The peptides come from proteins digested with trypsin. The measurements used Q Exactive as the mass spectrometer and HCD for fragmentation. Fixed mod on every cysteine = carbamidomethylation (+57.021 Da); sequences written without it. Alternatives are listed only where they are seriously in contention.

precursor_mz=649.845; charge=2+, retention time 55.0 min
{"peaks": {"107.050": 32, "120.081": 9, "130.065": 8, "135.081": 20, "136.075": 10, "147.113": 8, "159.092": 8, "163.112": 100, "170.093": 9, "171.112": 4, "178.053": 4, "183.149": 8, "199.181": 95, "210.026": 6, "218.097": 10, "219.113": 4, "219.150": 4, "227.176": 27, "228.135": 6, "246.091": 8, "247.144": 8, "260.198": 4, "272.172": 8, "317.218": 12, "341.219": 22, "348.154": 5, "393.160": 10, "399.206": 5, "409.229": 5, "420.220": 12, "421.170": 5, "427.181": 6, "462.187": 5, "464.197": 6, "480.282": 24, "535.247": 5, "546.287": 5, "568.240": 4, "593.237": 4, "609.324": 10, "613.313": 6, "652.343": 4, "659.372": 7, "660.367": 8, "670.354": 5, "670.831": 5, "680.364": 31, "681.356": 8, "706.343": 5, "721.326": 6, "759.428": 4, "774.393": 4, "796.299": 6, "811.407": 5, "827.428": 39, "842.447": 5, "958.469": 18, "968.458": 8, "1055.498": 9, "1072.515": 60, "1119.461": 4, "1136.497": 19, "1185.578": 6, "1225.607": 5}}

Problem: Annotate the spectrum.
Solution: 120.081 [Imm-F]; 136.075 [Imm-Y]; 147.113 [y1]; 171.112 [internal GI]; 199.181 [a2]; 218.097 [internal NM-28]; 219.113 [internal FA]; 227.176 [b2]; 228.135 [internal IN]; 246.091 [internal NM]; 260.198 [y2]; 317.218 [y3]; 341.219 [b3]; 348.154 [internal FAE]; 393.160 [internal NMF]; 421.170 [internal AEYG]; 464.197 [internal NMFA]; 480.282 [y4]; 609.324 [y5]; 680.364 [y6]; 827.428 [y7]; 958.469 [y8]; 1055.498 [y9-17]; 1072.515 [y9]

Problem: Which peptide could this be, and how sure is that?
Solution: LINMFAEYGIK, probability 99%